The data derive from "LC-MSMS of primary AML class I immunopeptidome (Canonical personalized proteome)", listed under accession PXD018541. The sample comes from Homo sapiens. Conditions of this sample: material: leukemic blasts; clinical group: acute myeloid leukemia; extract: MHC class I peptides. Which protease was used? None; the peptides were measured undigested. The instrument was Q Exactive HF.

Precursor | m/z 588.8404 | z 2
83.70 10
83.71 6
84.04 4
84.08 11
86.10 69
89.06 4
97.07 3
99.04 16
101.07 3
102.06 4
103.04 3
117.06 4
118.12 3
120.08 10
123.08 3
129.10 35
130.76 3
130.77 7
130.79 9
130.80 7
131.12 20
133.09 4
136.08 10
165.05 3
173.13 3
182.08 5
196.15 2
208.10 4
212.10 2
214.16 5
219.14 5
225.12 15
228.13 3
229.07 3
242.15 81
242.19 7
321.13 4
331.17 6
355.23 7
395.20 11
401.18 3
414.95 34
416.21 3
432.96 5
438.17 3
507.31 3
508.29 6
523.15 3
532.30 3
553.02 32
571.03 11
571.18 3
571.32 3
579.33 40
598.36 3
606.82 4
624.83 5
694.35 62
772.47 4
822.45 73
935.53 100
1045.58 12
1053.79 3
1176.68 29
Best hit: IQIKDAIGRY
Match probability: 99%
Could also be: none in contention
PTMs: none
Elemental formula: C53H89N15O15
Theoretical neutral mass: 1175.6663 Da
Explained intensity: 65%
Backbone bonds with an ion: 8 of 9
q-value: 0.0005
Source protein: Threonine--tRNA ligase 1, cytoplasmic (TARS1, P26639)
Peak labels: 182.08 y1 +Y | 395.20 y3 +GR | 508.29 y4 +I | 579.33 y5 +A | 694.35 y6 +D | 822.45 y7 +K | 935.53 y8 +I | 532.30 y9²⁺ +Q | 242.15 b2 +IQ | 355.23 b3 +I | 598.36 b5 +KD | 1045.58 y9-H2O | 225.12 b2-NH3 | 214.16 a2 | 1176.68 precursor | 242.19 int IK | 84.04 imm Q-NH3 | 84.08 imm K-NH3 | 86.10 imm L/I | 101.07 imm Q | 136.08 imm Y